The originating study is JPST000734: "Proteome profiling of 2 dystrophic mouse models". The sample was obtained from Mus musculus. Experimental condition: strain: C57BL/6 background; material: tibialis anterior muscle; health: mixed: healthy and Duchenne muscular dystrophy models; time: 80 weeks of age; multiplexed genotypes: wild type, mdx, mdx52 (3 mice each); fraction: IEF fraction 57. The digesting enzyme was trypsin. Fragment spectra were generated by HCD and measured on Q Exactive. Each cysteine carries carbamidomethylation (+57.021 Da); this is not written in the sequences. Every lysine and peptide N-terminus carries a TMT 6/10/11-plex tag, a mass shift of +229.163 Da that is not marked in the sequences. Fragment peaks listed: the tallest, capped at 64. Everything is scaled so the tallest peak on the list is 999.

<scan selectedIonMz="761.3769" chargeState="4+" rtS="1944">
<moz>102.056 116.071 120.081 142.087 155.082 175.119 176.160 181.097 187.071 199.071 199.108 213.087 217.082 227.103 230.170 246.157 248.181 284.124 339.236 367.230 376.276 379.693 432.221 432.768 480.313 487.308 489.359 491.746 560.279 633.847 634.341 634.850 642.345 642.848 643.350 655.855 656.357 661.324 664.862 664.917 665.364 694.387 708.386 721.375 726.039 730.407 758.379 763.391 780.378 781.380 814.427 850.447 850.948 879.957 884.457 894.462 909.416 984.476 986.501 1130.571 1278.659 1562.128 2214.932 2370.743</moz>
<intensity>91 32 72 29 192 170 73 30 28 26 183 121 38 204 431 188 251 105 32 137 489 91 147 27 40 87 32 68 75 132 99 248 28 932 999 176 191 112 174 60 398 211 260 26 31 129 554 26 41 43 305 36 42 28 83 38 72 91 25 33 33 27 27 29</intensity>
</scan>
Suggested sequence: HIVERPYSGFPDASSEGPEPTQGEAR, secure, 99%
Modified residues: only the fixed ones; Chemical formula: C129[13C]4H201N36[15N]O45; Calculated monoisotopic mass: 3041.4682 Da; Mass error: +3.4 ppm; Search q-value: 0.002; Organism: Mus musculus; Precursor neutral mass: 3041.478 Da; Order not fixed by the main ion series: V3-R5, P6-G9, P11-D12, A13-G17, P18-E19, G23-E24
What each peak is: 102.056 (immonium E), 120.081 (immonium F), 175.119 (y1), 230.170 (tag ion), 246.157 (y2), 284.124 (int. PDA), 339.236 (a1), 367.230 (b1), 379.693 (y7^2), 432.221 (y4), 432.768 (b5^2), 480.313 (b2), 560.279 (y5), 634.850 (b9^2), 661.324 (y6), 708.386 (b10^2), 758.379 (y7), 814.427 (b12^2), 884.457 (b14-18^2), 984.476 (y9)